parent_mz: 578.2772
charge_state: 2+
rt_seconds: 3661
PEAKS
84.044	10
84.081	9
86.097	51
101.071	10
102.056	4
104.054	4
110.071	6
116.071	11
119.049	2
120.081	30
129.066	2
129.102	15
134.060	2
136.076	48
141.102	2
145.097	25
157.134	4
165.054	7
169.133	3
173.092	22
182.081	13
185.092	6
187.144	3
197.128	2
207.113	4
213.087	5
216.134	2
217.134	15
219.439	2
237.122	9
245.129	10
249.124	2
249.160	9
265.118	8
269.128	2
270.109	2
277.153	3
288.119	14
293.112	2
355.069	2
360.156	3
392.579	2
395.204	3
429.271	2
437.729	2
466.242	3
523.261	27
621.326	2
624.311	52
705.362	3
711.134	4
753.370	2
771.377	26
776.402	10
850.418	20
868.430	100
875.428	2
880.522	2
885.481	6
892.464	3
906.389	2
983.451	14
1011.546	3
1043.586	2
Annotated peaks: 182.081 -> y1+ +Y; 395.204 -> y3+ +GR; 466.242 -> y4+ +A; 523.261 -> y5+ +G; 624.311 -> y6+ +T; 771.377 -> y7+ +F; 868.430 -> y8+ +P; 983.451 -> y9+ +D; 173.092 -> b2+ +TA; 288.119 -> b3+ +D; 753.370 -> y7-H2O+; 850.418 -> y8-H2O+; 270.109 -> b3-H2O+; 145.097 -> a2+; 101.071 -> int. GA-CO; 129.066 -> int. GA; 185.092 -> int. DP-CO; 213.087 -> int. DP; 217.134 -> int. PF-CO; 245.129 -> int. PF; 249.124 -> int. FT; 360.156 -> int. DPF; 120.081 -> immonium F; 136.076 -> immonium Y
Best hit: TADPFTGAGRY, firm
Modified residues: none
Theoretical neutral mass: 1154.5356 Da
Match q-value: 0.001

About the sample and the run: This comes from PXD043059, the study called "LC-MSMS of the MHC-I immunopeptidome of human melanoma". The sample was prepared from Homo sapiens. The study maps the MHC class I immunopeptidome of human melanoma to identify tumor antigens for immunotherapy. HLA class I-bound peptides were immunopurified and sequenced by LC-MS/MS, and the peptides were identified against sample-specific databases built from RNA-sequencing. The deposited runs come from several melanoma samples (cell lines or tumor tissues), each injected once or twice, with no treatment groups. The sample: extract: MHC class I immunoprecipitated peptides. The peptides were analyzed without enzymatic digestion. Data acquired on orbitrap.